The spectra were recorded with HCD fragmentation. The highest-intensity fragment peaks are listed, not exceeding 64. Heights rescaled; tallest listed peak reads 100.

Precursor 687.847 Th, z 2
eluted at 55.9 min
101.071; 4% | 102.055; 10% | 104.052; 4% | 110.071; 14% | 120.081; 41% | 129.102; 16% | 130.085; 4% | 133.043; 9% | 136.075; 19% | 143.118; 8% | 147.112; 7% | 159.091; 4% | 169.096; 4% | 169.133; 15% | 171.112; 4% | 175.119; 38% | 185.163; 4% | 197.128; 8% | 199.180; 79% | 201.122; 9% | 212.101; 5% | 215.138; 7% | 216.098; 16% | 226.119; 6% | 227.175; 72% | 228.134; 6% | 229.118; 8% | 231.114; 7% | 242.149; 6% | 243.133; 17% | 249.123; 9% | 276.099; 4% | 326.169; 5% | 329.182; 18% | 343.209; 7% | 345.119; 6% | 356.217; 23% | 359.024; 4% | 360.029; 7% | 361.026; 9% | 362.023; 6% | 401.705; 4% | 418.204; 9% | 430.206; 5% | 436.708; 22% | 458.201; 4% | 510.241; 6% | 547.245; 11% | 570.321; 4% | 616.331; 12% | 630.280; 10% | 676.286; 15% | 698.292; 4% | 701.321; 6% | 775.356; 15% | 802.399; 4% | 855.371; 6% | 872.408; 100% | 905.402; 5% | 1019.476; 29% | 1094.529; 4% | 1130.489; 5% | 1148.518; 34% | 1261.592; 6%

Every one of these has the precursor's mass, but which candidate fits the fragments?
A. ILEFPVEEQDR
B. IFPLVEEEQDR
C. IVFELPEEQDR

Candidate A. b and y ions with a match: 13 for A, 5 for B and 5 for C.

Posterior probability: 99%
Peak identities: 872.408: y7; 199.180: a2; 227.175: b2; 120.081: F immonium; 175.119: y1; 1148.518: y9; 1019.476: y8; 356.217: b3; 436.708: y7^2; 243.133: int(LE); 775.356: y6; 676.286: y5; 169.133: int(PV-CO); 547.245: y4; 102.055: E immonium; 418.204: y3; 201.122: int(VE-CO); 197.128: int(PV); 229.118: int(VE); 215.138: int(LE-CO); 510.241: y8^2; 1261.592: y10; 326.169: int(PVE); 101.071: Q immonium; 698.292: int(PVEEQD)